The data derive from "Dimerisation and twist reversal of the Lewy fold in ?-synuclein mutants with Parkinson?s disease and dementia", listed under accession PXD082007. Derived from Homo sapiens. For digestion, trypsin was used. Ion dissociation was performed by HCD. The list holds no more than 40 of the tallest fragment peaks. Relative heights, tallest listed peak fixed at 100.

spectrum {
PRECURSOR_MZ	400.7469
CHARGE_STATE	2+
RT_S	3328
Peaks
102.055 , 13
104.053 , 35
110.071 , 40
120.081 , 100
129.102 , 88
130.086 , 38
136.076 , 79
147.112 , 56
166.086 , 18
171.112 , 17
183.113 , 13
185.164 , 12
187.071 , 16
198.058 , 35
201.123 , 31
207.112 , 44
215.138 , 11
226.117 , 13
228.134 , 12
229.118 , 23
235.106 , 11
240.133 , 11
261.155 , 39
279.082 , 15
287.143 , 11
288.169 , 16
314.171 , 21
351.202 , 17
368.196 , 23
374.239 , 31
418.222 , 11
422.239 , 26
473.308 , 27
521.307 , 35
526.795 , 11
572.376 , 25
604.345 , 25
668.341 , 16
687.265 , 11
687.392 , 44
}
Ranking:
* IDVVINK | 99%
Modifications: none; Calculated mass: 799.4804 Da; Precursor mass error: -1.4 ppm; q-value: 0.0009; Measured neutral mass: 799.479 Da
Marked peaks: {"129.102": "y1-H2O", "130.086": "y1-NH3", "147.112": "y1", "201.123": "a2", "229.118": "b2", "261.155": "y2", "314.171": "DVV internal", "374.239": "y3", "473.308": "y4", "572.376": "y5"}